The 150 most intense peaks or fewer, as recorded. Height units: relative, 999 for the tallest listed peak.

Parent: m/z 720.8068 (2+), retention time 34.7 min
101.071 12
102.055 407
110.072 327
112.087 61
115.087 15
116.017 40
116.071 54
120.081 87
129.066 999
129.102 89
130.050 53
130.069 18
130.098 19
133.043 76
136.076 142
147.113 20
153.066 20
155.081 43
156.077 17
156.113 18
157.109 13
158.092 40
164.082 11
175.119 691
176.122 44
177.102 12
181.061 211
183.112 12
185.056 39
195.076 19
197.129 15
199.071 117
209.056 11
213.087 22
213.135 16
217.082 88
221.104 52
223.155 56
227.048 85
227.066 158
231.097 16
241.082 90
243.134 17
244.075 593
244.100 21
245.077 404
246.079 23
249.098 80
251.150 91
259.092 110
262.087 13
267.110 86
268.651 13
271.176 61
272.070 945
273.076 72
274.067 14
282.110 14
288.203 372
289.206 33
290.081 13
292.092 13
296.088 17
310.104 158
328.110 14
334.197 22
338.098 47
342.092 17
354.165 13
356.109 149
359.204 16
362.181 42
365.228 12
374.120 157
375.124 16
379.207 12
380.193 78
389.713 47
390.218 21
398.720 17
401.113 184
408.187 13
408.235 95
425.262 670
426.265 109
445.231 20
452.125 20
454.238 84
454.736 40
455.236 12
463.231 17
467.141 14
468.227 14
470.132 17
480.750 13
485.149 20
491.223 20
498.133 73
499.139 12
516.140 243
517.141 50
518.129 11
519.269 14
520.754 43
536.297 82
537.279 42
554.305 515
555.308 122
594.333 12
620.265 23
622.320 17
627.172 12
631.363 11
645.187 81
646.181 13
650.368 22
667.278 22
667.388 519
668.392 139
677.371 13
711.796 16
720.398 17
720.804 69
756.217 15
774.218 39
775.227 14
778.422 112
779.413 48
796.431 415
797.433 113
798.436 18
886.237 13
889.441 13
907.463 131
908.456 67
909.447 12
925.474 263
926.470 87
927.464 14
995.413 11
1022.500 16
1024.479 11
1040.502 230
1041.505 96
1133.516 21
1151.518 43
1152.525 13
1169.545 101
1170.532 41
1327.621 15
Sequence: [Gln->pyro-Glu]-QC[Carbamidomethyl]EDEELEHLR
Est. probability: 0.99
Modified residues: cyclisation to pyroglutamate on the N-terminus and carbamidomethylation on C2 | Formula: C58H89N17O24S | Theoretical neutral mass: 1439.5987 Da | Mass error: +0.2 ppm | Source protein: Complement component C7 (C7, P10643) | Residues: 544-554 | Protein's organism: Homo sapiens | Precursor neutral mass: 1439.599 Da
Fragment assignments: imm Q (101.071); imm E (102.055); imm H (110.072); imm R-NH3 (112.087); imm C(cam) (133.043); y1-H2O (157.109); y1-NH3 (158.092); y1 (175.119); y1 isotope (176.122); int(ED-CO) (217.082); int(HL-CO) (223.155); int(ED-H2O) (227.066); int(EE-CO) (231.097); int(EE-H2O) (241.082); int(EL) (243.134); a2 (244.075); int(ED) (245.077); int(ED) isotope (246.079); int(EH-H2O) (249.098); int(HL) (251.150); int(EE) (259.092); int(C[Carbamidomethyl]E-CO) (262.087); int(EH) (267.110); y2-NH3 (271.176); b2 (272.070); b2 isotope (273.076); y2 (288.203); y2 isotope (289.206); int(C[Carbamidomethyl]E) (290.081); y5++ (334.197); int(EDE-H2O) (356.109); int(LEH-H2O) (362.181); int(EDE) (374.120); int(EDE) isotope (375.124); int(LEH) (380.193); y6-H2O++ (389.713); y6-H2O++ isotope (390.218); y6++ (398.720); b3 (401.113); y3-NH3 (408.235); y3 (425.262); y3 isotope (426.265); y7-H2O++ (454.238); y7-H2O++ isotope (454.736); y7-H2O++ 2nd isotope (455.236); b4-H2O (498.133); b4-H2O isotope (499.139); b4 (516.140); b4 isotope (517.141); y8++ (520.754); y4-H2O (536.297); y4-NH3 (537.279); y4 (554.305); y4 isotope (555.308); b5-H2O (627.172); b5 (645.187); y5-NH3 (650.368); y5 (667.388); y5 isotope (668.392); parent-H2O++ (711.796); parent++ (720.804); b6-H2O (756.217); b6 (774.218); b6 isotope (775.227); y6-H2O (778.422); y6 (796.431); y6 isotope (797.433); y6 2nd isotope (798.436); y7-H2O (907.463); y7 (925.474); y7 isotope (926.470); y8 (1040.502); y8 isotope (1041.505); y9 (1169.545)

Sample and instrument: Sample organism: Homo sapiens. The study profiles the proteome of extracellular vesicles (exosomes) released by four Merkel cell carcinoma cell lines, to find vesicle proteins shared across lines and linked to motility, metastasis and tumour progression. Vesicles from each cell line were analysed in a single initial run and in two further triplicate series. Method used for fragmentation: HCD.